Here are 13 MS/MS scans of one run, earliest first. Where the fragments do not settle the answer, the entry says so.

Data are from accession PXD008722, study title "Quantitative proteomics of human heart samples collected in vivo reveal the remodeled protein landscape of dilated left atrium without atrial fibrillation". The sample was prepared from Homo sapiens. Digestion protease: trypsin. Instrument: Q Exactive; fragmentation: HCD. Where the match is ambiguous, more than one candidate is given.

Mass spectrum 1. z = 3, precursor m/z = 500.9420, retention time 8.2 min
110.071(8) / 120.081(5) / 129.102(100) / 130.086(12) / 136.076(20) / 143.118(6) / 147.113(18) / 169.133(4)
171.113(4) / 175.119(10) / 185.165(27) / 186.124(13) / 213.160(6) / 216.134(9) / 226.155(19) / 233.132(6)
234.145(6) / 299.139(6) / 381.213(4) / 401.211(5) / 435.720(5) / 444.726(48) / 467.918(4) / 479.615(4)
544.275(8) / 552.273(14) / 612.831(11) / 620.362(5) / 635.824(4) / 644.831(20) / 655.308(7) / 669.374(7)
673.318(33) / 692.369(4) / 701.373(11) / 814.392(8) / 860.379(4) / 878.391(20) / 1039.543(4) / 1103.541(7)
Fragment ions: {"129.102": "y1-H2O", "130.086": "y1-NH3", "147.113": "y1", "185.165": "a2", "213.160": "b2", "467.918": "y12^3+", "552.273": "y9^2+", "635.824": "y11-H2O^2+", "644.831": "y11^2+", "692.369": "y12-H2O^2+", "701.373": "y12^2+", "860.379": "y7-H2O", "878.391": "y7", "1103.541": "y9"}
Call: VLGKPKPEEM(+31.99)NVK
Match probability: 0.40

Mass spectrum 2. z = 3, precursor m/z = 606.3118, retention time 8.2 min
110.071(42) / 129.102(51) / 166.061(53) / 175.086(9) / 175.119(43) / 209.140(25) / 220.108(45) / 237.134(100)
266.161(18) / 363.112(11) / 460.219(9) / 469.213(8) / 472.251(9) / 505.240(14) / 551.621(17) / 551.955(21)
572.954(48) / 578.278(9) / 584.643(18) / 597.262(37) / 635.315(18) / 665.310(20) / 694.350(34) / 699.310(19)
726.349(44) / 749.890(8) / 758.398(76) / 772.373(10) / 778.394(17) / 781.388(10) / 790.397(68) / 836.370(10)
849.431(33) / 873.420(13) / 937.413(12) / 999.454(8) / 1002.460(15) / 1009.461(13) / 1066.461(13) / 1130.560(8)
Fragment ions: {"110.071": "imm H", "175.119": "y1", "209.140": "a2", "237.134": "b2", "469.213": "y7^2+", "472.251": "y4-CH4SO", "572.954": "y14^3+", "584.643": "prec-CH4SO^3+", "635.315": "y5-CH4SO", "694.350": "y12-CH4SO^2+", "699.310": "y5", "726.349": "y12^2+", "758.398": "y13-CH4SO^2+", "772.373": "y6-CH4SO", "781.388": "y13-H2O^2+", "790.397": "y13^2+", "836.370": "y6", "873.420": "y7-CH4SO", "937.413": "y7", "1002.460": "y8-CH4SO", "1066.461": "y8", "1130.560": "y9-CH4SO"}
Call: VHKGSIKETHYM(+15.99)VDR with an M+1 precursor
Match probability: 0.99
Mods: oxidation on M12
Monoisotopic mass: 1814.9098 Da
Share of listed intensity explained: 62%
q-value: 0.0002
Stretches of unproven order: G4-K7, Y11-D14

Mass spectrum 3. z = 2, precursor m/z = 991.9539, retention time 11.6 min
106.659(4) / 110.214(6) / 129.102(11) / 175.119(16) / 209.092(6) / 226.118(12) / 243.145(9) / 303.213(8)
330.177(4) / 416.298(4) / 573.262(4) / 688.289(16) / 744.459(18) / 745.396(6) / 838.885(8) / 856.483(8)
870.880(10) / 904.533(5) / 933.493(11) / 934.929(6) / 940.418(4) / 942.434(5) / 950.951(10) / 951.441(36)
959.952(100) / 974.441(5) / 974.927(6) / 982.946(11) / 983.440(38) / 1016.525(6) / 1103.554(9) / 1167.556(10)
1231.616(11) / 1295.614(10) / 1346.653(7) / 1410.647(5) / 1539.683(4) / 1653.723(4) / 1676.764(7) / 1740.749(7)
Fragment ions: {"175.119": "y1", "226.118": "b2-NH3", "243.145": "b2", "303.213": "y2", "330.177": "b3", "416.298": "y3", "573.262": "b5", "688.289": "b6", "745.396": "y5-NH3", "838.885": "y14-CH4SO^2+", "870.880": "y14^2+", "933.493": "y7", "934.929": "y15^2+", "959.952": "prec-CH4SO^2+", "982.946": "prec-H2O^2+", "983.440": "prec-NH3^2+", "1016.525": "y8-CH4SO", "1103.554": "y9-CH4SO", "1167.556": "y9", "1231.616": "y10-CH4SO", "1295.614": "y10", "1410.647": "y11", "1539.683": "y12", "1653.723": "y13", "1676.764": "y14-CH4SO", "1740.749": "y14"}
Call: NKSNEDQSM(+15.99)GNW(+31.99)QIKR
Match probability: 0.85
Mods: oxidation on M9 and dioxidation on W12
Monoisotopic mass: 1981.8912 Da
Precursor error: +1.0 ppm
Share of listed intensity explained: 72%
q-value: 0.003
Stretches of unproven order: S8-M9, G10-Q13

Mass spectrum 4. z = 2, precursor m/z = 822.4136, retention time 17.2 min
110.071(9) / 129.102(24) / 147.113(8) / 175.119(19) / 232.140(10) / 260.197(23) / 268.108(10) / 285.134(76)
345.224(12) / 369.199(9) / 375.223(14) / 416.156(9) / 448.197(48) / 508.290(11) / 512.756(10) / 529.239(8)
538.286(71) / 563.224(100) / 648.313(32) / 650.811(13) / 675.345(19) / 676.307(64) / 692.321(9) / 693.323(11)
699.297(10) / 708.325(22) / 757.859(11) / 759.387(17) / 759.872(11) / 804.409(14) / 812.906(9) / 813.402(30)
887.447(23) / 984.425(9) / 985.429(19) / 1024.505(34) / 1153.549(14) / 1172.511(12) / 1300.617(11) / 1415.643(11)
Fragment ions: {"110.071": "imm H", "175.119": "y1", "345.224": "y3", "508.290": "y4", "512.756": "y8^2+", "650.811": "y10^2+", "708.325": "y11^2+", "757.859": "y12^2+", "759.387": "y6", "812.906": "prec-H2O^2+", "813.402": "prec-H2O^2+ iso1", "887.447": "y7", "1024.505": "y8", "1153.549": "y9", "1300.617": "y10", "1415.643": "y11"}
Call: KVDFEHQNHYGIR with an M+1 precursor
Match probability: 0.99
Mods: none
Monoisotopic mass: 1641.8012 Da
Share of listed intensity explained: 29%
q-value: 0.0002
Stretches of unproven order: N8-H9, G11-I12

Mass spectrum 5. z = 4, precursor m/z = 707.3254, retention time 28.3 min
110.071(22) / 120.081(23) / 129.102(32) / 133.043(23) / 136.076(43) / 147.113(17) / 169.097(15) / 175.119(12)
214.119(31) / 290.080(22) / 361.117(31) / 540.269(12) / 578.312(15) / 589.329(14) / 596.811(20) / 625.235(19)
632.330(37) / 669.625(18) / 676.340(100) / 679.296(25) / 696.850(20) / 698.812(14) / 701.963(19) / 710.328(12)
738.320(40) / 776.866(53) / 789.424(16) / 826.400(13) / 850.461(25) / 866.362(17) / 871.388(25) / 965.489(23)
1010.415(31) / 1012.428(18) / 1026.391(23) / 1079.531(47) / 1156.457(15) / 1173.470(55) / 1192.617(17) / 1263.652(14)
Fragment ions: {"110.071": "imm H", "129.102": "y1-H2O", "133.043": "imm C(cam)", "136.076": "imm Y", "147.113": "y1", "214.119": "b2", "290.080": "int(C(+57.02)E)", "361.117": "int(C(+57.02)EA)", "540.269": "y11^2+", "578.312": "y6", "596.811": "y12^2+", "632.330": "y13^2+", "696.850": "y14^2+", "710.328": "y20^3+", "776.866": "y15^2+", "826.400": "y16^2+", "850.461": "y9", "965.489": "y10", "1010.415": "b9", "1079.531": "y11", "1156.457": "b10-NH3", "1173.470": "b10", "1192.617": "y12", "1263.652": "y13"}
Call: VNTEDHQGEYVC(+57.02)EALNDSGKTATSAK with an M+2 precursor
Match probability: 0.99
Mods: carbamidomethylation on C12
Monoisotopic mass: 2823.2617 Da
Share of listed intensity explained: 61%
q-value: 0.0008
Stretches of unproven order: V1-N2, T3-H6, Q7-E9, S18-K20, T21-A25

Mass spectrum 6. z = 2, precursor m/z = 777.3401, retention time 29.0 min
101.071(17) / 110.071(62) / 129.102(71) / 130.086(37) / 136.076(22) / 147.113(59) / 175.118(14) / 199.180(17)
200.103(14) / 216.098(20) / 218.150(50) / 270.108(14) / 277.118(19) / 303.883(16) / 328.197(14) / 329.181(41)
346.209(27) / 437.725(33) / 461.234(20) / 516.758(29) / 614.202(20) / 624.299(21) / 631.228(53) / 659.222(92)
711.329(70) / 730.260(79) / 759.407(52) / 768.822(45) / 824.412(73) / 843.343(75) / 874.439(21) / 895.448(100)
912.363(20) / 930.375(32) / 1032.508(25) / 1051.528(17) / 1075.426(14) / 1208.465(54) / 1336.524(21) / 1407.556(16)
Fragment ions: {"101.071": "imm Q", "110.071": "imm H", "129.102": "y1-H2O", "130.086": "y1-NH3", "136.076": "imm Y", "147.113": "y1", "200.103": "int(QA)", "216.098": "int(TN)", "218.150": "y2", "328.197": "y3-H2O", "329.181": "y3-NH3", "346.209": "y3", "461.234": "y4", "516.758": "y9^2+", "624.299": "y5", "631.228": "a5", "659.222": "b5", "711.329": "y6", "730.260": "b6", "768.822": "prec-NH3^2+", "824.412": "y7", "843.343": "b7", "895.448": "y8", "912.363": "b8-H2O", "930.375": "b8", "1032.508": "y9", "1075.426": "b9-H2O", "1208.465": "b10", "1336.524": "b11", "1407.556": "b12"}
Call: C(+39.99)YTNHALSYDQAK
Match probability: 0.70

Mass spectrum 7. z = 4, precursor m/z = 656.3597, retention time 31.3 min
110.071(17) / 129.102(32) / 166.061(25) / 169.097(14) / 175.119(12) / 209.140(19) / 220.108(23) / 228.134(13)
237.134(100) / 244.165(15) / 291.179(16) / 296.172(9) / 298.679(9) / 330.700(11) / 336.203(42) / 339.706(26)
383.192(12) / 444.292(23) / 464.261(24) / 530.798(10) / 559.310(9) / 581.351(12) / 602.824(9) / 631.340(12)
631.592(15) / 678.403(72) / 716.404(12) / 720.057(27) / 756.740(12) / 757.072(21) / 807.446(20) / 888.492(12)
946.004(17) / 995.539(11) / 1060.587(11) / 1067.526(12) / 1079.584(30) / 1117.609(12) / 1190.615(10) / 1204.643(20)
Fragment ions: {"110.071": "imm H", "169.097": "int(PA)", "175.119": "y1", "209.140": "a2", "228.134": "int(VQ)", "237.134": "b2", "291.179": "y5^2+", "336.203": "b3", "339.706": "y6^2+", "383.192": "int(PAVD)", "444.292": "y4", "464.261": "b4", "530.798": "y10^2+", "559.310": "y11^2+", "581.351": "y5", "602.824": "y12^2+", "631.340": "y25^4+", "631.592": "y25^4+ iso1", "678.403": "y6", "716.404": "y14^2+", "720.057": "y22^3+", "807.446": "y7", "888.492": "y18^2+", "946.004": "y19^2+", "995.539": "y20^2+", "1060.587": "y10", "1079.584": "y22^2+", "1117.609": "y11", "1190.615": "b12", "1204.643": "y12"}
Call: VHVQPAVDTSGVKVSGPGVEPHGVLR with an M+1 precursor
Match probability: 0.99
Mods: none
Monoisotopic mass: 2620.4085 Da
Share of listed intensity explained: 79%
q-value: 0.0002
Stretches of unproven order: P5-A6, T9-V12, K13-V14, P17-V19, G23-L25

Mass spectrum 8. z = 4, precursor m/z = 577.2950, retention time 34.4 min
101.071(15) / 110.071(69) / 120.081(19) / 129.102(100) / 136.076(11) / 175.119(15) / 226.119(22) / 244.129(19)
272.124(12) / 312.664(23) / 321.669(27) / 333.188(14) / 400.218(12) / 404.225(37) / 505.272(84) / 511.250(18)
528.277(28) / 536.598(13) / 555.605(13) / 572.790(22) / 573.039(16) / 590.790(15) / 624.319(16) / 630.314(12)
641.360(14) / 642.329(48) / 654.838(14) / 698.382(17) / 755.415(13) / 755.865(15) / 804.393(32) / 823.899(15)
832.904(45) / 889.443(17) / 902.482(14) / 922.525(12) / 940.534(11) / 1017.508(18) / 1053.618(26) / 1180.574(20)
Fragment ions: {"101.071": "imm Q", "110.071": "imm H", "120.081": "imm F", "136.076": "imm Y", "175.119": "y1", "226.119": "b2-H2O", "244.129": "b2", "272.124": "int(DGV)", "312.664": "y6-H2O^2+", "321.669": "y6^2+", "333.188": "y3", "400.218": "b4", "404.225": "y4", "505.272": "y5", "511.250": "b5-NH3", "528.277": "b5", "536.598": "y14^3+", "555.605": "y15^3+", "572.790": "prec-NH3^4+", "573.039": "prec-NH3^4+ iso1", "590.790": "y10^2+", "624.319": "y6-H2O", "641.360": "b6", "642.329": "y6", "654.838": "y11^2+", "698.382": "b7", "755.415": "y7", "755.865": "y13^2+", "804.393": "y14^2+", "823.899": "b15-NH3^2+", "832.904": "y15^2+", "889.443": "y16^2+", "902.482": "y8", "1017.508": "y9", "1180.574": "y10"}
Call: KDGVQLGPSDKYDFLHTAGTR with an M+1 precursor
Match probability: 0.99
Mods: none
Monoisotopic mass: 2304.1499 Da
Share of listed intensity explained: 83%
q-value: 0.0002
Stretches of unproven order: K1-D2, G3-V4, S9-D10, G19-T20

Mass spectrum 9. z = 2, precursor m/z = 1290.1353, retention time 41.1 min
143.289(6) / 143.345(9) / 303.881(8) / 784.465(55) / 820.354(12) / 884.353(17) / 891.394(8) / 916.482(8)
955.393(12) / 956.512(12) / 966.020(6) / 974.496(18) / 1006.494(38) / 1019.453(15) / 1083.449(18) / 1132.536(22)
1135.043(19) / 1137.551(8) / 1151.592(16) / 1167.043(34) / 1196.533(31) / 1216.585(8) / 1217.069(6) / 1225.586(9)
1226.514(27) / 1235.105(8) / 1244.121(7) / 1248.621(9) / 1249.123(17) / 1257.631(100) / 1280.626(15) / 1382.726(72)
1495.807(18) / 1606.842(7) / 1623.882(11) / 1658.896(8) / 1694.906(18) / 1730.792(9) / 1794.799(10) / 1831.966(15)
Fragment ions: {"784.465": "y7", "820.354": "b9-CH4SO", "884.353": "b9", "891.394": "b10-CH4SO", "916.482": "y17^2+", "955.393": "b10", "956.512": "y9", "966.020": "y18^2+", "1019.453": "b11-CH4SO", "1083.449": "b11", "1132.536": "b12-CH4SO", "1151.592": "y23^2+", "1167.043": "b23^2+", "1196.533": "b12", "1216.585": "b24^2+", "1257.631": "prec-CH4SO^2+", "1280.626": "prec-H2O^2+", "1382.726": "y13", "1495.807": "y14", "1606.842": "y15-NH3", "1623.882": "y15", "1694.906": "y16", "1730.792": "b18-CH4SO", "1794.799": "b18", "1831.966": "y17"}
Call: M(+15.99)EGGGAEVHAQLPSLEGDLRGPDVK with an M+1 precursor
Match probability: 0.90
Mods: oxidation on M1
Monoisotopic mass: 2577.2493 Da
Share of listed intensity explained: 74%
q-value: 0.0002
Stretches of unproven order: M1-E2, G3-E7, P13-E16, G17-D18, L19-D23

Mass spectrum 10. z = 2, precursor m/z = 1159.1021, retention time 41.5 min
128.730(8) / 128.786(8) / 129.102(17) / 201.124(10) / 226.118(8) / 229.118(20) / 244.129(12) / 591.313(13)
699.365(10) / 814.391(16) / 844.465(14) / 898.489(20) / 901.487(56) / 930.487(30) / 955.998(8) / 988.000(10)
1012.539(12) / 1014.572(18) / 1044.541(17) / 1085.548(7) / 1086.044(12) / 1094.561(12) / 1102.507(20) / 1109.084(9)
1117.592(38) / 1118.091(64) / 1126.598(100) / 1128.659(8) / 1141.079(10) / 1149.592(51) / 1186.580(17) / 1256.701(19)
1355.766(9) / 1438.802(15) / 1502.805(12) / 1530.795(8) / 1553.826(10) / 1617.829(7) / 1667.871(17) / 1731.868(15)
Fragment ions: {"129.102": "y1-H2O", "201.124": "a2", "229.118": "b2", "244.129": "int(DK)", "591.313": "y5", "699.365": "b6", "814.391": "b7", "844.465": "y7", "898.489": "y16-CH4SO^2+", "901.487": "y8", "930.487": "y16^2+", "955.998": "y17-CH4SO^2+", "988.000": "y17^2+", "1012.539": "y18-CH4SO^2+", "1014.572": "y9", "1044.541": "y18^2+", "1085.548": "b19^2+", "1086.044": "b19^2+ iso1", "1126.598": "prec-CH4SO^2+", "1149.592": "prec-H2O^2+", "1256.701": "y11", "1355.766": "y12", "1438.802": "y13-CH4SO", "1502.805": "y13", "1553.826": "y14-CH4SO", "1617.829": "y14", "1667.871": "y15-CH4SO", "1731.868": "y15"}
Call: EVLDKNDM(+15.99)VELLGPRPFAEK with an M+1 precursor
Match probability: 0.99
Mods: oxidation on M8
Monoisotopic mass: 2315.1831 Da
Share of listed intensity explained: 73%
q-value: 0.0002
Stretches of unproven order: E1-V2, E10-L11, P14-R15, P16-E19

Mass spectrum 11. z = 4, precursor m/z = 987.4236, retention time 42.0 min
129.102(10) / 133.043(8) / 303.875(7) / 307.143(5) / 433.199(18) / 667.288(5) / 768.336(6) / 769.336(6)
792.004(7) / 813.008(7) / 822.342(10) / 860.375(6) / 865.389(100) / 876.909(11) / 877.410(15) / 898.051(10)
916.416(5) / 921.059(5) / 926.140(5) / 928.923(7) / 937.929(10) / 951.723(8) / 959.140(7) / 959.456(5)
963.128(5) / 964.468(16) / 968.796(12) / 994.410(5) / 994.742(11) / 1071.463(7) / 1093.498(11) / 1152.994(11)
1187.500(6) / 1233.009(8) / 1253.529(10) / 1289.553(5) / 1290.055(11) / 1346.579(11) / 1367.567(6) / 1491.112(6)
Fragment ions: {"129.102": "y1-H2O", "133.043": "imm C(cam)", "307.143": "y2", "433.199": "y7^2+", "667.288": "y5", "768.336": "y6", "769.336": "y6 iso1", "822.342": "b19^3+", "865.389": "y7", "898.051": "b21^3+", "994.410": "b23^3+", "994.742": "b23^3+ iso1", "1071.463": "b17^2+", "1093.498": "y9", "1152.994": "b18^2+", "1233.009": "b19^2+", "1253.529": "y10", "1289.553": "b20^2+", "1290.055": "b20^2+ iso1", "1346.579": "b21^2+", "1367.567": "y11", "1491.112": "b23^2+"}
Call: KSDQPM(+15.99)C(+57.02)EEHEEERINIYC(+57.02)LNC(+57.02)EVPTC(+57.02)SLC(+57.02)K with an M+2 precursor
Match probability: 0.85
Mods: oxidation on M6, carbamidomethylation on C7, carbamidomethylation on C19, carbamidomethylation on C22, carbamidomethylation on C27 and carbamidomethylation on C30
Monoisotopic mass: 3943.6614 Da
Share of listed intensity explained: 66%
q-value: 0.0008
Stretches of unproven order: K1-I17, C27-L29, C30-K31

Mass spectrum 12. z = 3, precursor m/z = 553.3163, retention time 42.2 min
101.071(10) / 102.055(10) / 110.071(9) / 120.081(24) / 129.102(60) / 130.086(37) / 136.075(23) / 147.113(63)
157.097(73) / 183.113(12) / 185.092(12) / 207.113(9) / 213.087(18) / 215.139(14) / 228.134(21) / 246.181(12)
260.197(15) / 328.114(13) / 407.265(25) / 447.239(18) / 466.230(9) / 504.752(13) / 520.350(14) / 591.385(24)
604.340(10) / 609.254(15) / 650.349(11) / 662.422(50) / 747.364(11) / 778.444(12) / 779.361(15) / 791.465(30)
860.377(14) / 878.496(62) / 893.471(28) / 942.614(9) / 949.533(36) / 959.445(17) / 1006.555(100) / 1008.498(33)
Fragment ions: {"102.055": "imm E", "120.081": "imm F", "129.102": "y1-H2O", "130.086": "y1-NH3", "147.113": "y1", "447.239": "b7^2+", "893.471": "b7", "1006.555": "b8"}
Call: FLKFDIEIGRGSFK with an M+1 precursor
Match probability: 0.10
Lower-ranked matches: FLKFDIELGRGSFK with an M+1 precursor (0.10); LMRLPGGPTLTFQVK (0.05)

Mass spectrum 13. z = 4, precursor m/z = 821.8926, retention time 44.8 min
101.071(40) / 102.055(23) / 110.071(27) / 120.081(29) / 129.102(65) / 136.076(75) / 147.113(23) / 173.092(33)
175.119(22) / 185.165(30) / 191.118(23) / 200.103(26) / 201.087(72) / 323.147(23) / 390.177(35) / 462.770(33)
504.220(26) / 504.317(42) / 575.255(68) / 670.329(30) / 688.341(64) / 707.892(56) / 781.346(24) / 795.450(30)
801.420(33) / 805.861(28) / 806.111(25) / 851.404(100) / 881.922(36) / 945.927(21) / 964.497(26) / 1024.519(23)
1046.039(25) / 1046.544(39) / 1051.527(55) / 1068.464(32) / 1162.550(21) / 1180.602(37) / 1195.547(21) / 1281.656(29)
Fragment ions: {"101.071": "imm Q", "102.055": "imm E", "110.071": "imm H", "136.076": "imm Y", "173.092": "a2", "200.103": "int(AQ)", "201.087": "b2", "323.147": "int(ANH)", "390.177": "y3", "504.220": "y4", "575.255": "y5", "688.341": "y6", "851.404": "y7", "945.927": "b20^2+", "964.497": "y8", "1051.527": "y9", "1162.550": "y10-NH3"}
Call: AEVNGLAAQGKYEGSGEDGGAAAQSLYIANHAY with an M+2 precursor
Match probability: 0.90
Mods: none
Monoisotopic mass: 3281.5225 Da
Share of listed intensity explained: 50%
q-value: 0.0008
Stretches of unproven order: A1-E2, V3-G20, A21-Q24, H31-Y33